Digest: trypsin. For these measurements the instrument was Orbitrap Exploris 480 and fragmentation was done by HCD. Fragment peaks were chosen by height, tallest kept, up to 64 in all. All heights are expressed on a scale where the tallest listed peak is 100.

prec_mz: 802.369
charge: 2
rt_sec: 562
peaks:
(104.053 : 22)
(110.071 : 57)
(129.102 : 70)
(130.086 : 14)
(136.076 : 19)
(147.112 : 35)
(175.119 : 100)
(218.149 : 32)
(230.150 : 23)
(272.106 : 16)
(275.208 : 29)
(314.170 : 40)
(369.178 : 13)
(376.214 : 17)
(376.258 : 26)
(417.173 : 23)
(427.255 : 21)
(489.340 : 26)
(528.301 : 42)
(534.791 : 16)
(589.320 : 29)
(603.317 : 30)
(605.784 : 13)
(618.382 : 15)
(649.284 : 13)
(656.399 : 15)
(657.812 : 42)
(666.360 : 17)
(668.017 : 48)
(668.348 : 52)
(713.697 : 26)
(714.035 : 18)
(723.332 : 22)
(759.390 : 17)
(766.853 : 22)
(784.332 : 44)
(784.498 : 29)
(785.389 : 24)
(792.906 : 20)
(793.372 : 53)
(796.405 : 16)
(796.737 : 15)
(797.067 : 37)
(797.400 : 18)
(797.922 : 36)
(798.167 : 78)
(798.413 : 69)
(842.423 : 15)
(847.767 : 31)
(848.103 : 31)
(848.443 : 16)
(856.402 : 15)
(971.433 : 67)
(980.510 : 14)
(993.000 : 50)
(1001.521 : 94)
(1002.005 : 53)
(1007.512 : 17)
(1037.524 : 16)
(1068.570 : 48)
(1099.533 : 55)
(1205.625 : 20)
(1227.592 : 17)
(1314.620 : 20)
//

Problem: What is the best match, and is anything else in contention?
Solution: {"ASMSQKDTESYSAAK": 0.99}

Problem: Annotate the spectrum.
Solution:
y1 147.112
y2 218.149
y4 376.214
y8 856.402
y9 971.433
y10 1099.533
y11 1227.592
y12 1314.620
y12^2+ 657.812
y13^2+ 723.332
y14^2+ 766.853
y1-H2O 129.102
y1-NH3 130.086
y7-H2O^2+ 369.178
y11-NH3^2+ 605.784
b3-H2O 272.106
b12-H2O^2+ 649.284
prec-H2O^2+ 793.372
immonium M 104.053
immonium Y 136.076